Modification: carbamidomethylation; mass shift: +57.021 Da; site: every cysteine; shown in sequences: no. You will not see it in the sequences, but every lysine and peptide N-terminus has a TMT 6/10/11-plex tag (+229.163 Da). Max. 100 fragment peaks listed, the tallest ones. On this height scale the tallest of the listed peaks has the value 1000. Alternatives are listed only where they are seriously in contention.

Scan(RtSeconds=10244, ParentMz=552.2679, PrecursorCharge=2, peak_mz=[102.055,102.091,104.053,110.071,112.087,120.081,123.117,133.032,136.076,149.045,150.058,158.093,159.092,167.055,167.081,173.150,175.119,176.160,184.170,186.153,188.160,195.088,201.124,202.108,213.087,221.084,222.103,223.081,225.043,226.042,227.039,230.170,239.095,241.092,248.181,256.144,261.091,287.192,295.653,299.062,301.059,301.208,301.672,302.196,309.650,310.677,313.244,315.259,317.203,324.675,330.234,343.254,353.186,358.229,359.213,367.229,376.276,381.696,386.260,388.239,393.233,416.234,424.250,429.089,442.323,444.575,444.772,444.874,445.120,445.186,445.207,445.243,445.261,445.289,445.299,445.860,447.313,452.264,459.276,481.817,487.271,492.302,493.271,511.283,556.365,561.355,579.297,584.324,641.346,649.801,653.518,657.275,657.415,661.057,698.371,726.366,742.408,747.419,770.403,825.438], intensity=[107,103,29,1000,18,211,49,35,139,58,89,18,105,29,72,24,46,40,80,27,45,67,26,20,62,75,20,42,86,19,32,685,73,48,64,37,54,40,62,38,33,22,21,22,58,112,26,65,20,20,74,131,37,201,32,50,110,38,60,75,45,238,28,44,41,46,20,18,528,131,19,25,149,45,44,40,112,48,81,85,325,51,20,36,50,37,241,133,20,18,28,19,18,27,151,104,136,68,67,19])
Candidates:
- GEYFVEM (prob. 60%)
Marked peaks: 230.170 = whole tag, 579.297 = b3, 416.234 = b2, 120.081 = F immonium, 698.371 = a4, 136.076 = Y immonium, 102.055 = E immonium, 726.366 = b4, 150.058 = y1, 388.239 = a2, 261.091 = y2-H2O, 287.192 = b1, 104.053 = M immonium, 825.438 = b5

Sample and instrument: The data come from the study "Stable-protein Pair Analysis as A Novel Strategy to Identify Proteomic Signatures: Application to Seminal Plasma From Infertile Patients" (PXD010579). The analysed material came from Homo sapiens. Recorded for this sample: material: seminal plasma. Proteolysis: trypsin. Measured on LTQ Orbitrap Velos (HCD).